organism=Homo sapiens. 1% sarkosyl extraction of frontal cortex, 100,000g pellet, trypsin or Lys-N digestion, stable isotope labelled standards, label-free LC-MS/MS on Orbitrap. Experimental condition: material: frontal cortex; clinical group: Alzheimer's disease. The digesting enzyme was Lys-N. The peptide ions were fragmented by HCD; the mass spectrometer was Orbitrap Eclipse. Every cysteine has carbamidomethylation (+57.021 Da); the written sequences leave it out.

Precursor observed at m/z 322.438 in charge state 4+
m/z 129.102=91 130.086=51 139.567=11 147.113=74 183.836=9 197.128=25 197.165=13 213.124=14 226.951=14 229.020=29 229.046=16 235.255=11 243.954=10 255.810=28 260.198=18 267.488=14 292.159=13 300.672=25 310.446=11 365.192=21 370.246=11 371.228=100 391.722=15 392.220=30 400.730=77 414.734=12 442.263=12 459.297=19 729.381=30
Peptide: KLKDDEVAQLK, very strong, 99%
PTMs: none
Chemical formula: C56H99N15O19
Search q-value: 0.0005
From protein: L-lactate dehydrogenase B chain (LDHB, P07195)
Species: Homo sapiens
Precursor neutral mass: 1285.723 Da
Ion assignments:
129.102  y_1-18
130.086  y_1-17
147.113  y_1
260.198  y_2
292.159  b_5-17^2
300.672  b_5^2
365.192  b_6^2
370.246  y_3-18
371.228  y_3-17
414.734  b_7^2
442.263  y_4-17
459.297  y_4
729.381  b_6